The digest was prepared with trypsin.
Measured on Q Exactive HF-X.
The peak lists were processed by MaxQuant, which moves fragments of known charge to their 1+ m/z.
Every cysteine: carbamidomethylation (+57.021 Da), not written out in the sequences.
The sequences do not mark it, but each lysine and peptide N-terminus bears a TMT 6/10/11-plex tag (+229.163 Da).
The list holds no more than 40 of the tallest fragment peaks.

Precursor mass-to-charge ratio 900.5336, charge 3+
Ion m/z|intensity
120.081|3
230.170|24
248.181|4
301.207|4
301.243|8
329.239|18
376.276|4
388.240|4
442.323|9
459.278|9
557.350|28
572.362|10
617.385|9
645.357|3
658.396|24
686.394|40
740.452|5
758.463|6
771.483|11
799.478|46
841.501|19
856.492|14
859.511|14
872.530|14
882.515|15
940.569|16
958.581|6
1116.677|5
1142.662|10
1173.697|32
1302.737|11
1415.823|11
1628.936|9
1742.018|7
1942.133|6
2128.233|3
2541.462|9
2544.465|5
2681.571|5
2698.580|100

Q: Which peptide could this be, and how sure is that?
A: ASAISVTVLNVIEGPVFRPGSK - 0.99

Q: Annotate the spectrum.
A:
imm F: 120.08
cleaved tag: 230.17
b(1): 301.21
y(1): 376.28
b(2): 388.24
b(3): 459.28
b(4): 572.36
y(4): 617.39
b(6)-H2O: 740.45
b(6): 758.46
b(7)-H2O: 841.50
b(7): 859.51
b(8)-H2O: 940.57
b(8): 958.58
y(8): 1116.68
y(9): 1173.70
y(10): 1302.74
y(11): 1415.82
y(13): 1628.94
y(14): 1742.02
y(16): 1942.13
y(18): 2128.23

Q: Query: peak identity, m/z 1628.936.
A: mz=1628.936; ion=y(13); description=the last 13 residues (NVIEGPVFRPGSK), charge 1+

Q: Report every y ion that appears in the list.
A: y1, y4, y8, y9, y10, y11, y13, y14, y16 and y18.

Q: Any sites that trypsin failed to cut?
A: Missed sites: 0.